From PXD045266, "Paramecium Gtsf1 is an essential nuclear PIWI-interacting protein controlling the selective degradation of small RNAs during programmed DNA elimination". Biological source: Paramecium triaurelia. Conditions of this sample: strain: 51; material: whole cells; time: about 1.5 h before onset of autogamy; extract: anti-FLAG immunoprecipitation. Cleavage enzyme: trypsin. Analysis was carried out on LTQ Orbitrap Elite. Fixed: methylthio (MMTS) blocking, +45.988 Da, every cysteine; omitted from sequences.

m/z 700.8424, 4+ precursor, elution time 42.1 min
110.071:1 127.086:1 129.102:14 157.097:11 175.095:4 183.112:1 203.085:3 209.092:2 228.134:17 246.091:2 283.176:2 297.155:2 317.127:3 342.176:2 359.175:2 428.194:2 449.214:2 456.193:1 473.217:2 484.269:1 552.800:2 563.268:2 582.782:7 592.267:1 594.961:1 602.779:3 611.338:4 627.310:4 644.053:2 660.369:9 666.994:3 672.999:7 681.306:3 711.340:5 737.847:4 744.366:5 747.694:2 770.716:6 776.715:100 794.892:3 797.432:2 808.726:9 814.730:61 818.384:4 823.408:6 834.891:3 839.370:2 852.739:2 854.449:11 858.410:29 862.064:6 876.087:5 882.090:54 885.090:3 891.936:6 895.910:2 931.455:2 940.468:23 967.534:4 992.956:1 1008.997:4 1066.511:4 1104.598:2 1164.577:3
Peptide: GVAMNPVDHPHGGGNQQHIGHPSTLSR
Estimated confidence: secure, 99%
PTMs: none | Molecular formula: C117H182N42O37S | Calculated monoisotopic mass: 2799.3372 Da | Precursor mass error: +1.2 ppm | Intensity explained: 83% | Bonds covered: 17 of 26 | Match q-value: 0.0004 | Order taken from the database: G1-V2, G13-Q17, P22-S26
Peak assignments: 110.07 -> H immonium, 129.10 -> a2, 157.10 -> b2, 203.09 -> internal-AM, 228.13 -> b3, 246.09 -> internal-MN, 317.13 -> internal-AMN, 359.18 -> b4, 449.21 -> internal-PVDH, 456.19 -> b5-17, 473.22 -> b5, 484.27 -> y9^2+, 552.80 -> y10^2+, 594.96 -> y17^3+, 627.31 -> y18^3+, 660.37 -> y6, 673.00 -> y19^3+, 711.34 -> y20^3+, 744.37 -> y21^3+, 776.72 -> y22^3+, 794.89 -> y15^2+, 797.43 -> y7, 814.73 -> y23^3+, 823.41 -> y16^2+, 854.45 -> y8, 858.41 -> y24^3+, 876.09 -> b26^3+, 882.09 -> y25^3+, 891.94 -> y17^2+, 931.46 -> y18-18^2+, 940.47 -> y18^2+, 967.53 -> y9, 1009.00 -> y19^2+, 1066.51 -> y20^2+, 1104.60 -> y10, 1164.58 -> y22^2+